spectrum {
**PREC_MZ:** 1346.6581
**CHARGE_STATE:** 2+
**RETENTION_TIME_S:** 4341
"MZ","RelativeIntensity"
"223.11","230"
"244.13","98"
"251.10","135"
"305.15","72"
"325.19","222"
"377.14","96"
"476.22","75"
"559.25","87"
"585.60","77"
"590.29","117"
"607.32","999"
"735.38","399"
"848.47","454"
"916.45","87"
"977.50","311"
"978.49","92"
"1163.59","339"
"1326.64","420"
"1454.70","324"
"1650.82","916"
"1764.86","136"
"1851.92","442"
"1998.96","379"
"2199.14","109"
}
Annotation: 223.11 [a2], 244.13 [int(SGV)], 251.10 [b2], 325.19 [int(PVQ)], 377.14 [b4-H2O], 476.22 [b5-H2O], 590.29 [y5-NH3], 607.32 [y5], 735.38 [y6], 848.47 [y7], 977.50 [y8], 1163.59 [y9], 1326.64 [y10], 1454.70 [y11], 1650.82 [y13], 1764.86 [y14], 1851.92 [y15], 1998.96 [y16]
ID: SYSGVSLFSNPVQYWEIQPSTFR (99%)
Chemical formula: C125H178N30O37 | Mass error: +1.8 ppm | Intensity explained: 92% | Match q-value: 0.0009 | From protein: Decorin (DCN, P07585) | Precursor neutral mass: 2691.302 Da | Specificity: one end was not made by the enzyme

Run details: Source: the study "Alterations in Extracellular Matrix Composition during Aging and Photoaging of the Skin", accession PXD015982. The sample under study is from Homo sapiens. Digestion was done with trypsin. The peptides were measured on LTQ Orbitrap Velos.